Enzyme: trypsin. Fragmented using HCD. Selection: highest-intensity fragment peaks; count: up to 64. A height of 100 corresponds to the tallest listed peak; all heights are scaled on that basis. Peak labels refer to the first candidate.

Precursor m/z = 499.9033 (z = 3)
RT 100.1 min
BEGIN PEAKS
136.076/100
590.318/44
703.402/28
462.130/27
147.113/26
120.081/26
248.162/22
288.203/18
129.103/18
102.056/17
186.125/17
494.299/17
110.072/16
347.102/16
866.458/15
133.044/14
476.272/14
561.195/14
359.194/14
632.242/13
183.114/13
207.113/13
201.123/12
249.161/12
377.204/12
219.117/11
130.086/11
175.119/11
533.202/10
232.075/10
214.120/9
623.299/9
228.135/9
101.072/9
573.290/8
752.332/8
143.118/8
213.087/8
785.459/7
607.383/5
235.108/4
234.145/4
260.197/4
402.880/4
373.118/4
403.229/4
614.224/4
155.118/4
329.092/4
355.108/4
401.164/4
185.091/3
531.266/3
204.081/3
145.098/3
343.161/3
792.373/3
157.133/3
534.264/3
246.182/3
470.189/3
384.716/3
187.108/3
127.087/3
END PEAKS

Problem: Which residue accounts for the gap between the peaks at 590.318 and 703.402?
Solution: That is a gap of 113.084, so it matches leucine or isoleucine (L/I) (residue mass 113.084).

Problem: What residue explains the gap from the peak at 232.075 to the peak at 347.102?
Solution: Peak-to-peak difference 115.027; matches aspartate (D), residue mass 115.027.

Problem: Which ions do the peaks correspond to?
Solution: immonium E at 102.056 | y1-H2O at 129.103 | y1-NH3 at 130.086 | a1 at 133.044 | immonium Y at 136.076 | y1 at 147.113 | int NV-CO at 186.125 | a2 at 204.081 | int AY-CO at 207.113 | int NV at 214.120 | int IN at 228.135 | b2 at 232.075 | int AY at 235.108 | y2 at 248.162 | b3-H2O at 329.092 | int NVE at 343.161 | b3 at 347.102 | y3-H2O at 359.194 | y3 at 377.204 | int ADDV at 401.164 | b4 at 462.130 | y4 at 476.272 | a5 at 533.202 | b5 at 561.195 | y5-NH3 at 573.290 | y5 at 590.318 | b6-H2O at 614.224 | b6 at 632.242 | y6 at 703.402 | y7 at 866.458

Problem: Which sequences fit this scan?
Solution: C[+57.0215]ADDVAYINVETK (prob. 99%)

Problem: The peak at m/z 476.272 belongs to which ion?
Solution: The peak at m/z 476.272 is the ion y4, which here means the last 4 residues (VETK), charge 1+.

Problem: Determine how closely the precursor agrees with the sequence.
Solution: Calculation gives m/z 499.9012, hence an error of +4.2 ppm.

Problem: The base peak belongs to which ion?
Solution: The peak at m/z 136.076 belongs to immonium Y, i.e. the immonium ion of tyrosine.

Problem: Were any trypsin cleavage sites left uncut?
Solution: None were missed.